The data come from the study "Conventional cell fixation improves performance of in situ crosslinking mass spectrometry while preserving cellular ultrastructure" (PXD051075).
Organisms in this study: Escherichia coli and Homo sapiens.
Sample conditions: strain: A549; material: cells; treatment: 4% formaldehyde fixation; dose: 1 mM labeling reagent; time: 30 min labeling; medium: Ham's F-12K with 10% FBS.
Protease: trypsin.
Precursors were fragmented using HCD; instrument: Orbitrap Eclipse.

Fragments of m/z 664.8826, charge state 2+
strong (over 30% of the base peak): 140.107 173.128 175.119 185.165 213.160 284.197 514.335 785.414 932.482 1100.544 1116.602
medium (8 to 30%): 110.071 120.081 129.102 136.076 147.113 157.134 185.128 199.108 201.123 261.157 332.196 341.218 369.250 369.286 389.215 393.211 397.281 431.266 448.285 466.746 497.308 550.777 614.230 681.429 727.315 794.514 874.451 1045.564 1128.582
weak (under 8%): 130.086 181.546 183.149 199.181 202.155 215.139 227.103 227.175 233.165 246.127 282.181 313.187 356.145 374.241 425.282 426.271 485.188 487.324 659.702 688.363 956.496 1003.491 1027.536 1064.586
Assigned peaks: y1 = 175.119, y3 = 389.215, y5 = 688.363, y6 = 785.414, y6²⁺ = 393.211, y7 = 932.482, y7²⁺ = 466.746, y8 = 1045.564, y9 = 1116.602, b2 = 213.160, b3 = 284.197, b4 = 397.281, a2 = 185.165, a4 = 369.286, internal AL-CO = 157.134, internal AL = 185.128, internal LF-CO = 233.165, internal LF = 261.157, internal PK(prop) = 282.181, internal ALF = 332.196, internal VALF = 431.266, immonium F = 120.081
ID: IVALFPK(prop)DVDR
Est. probability: 90%
Chemical formula: C62H101N15O17; Calculated monoisotopic mass: 1327.7500 Da; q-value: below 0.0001; Protein: Glycogen phosphorylase, liver form (PYGL, P06737); Protein's organism: Homo sapiens; Residues whose order the peaks leave open: I1-V2, K7-D8, V9-D10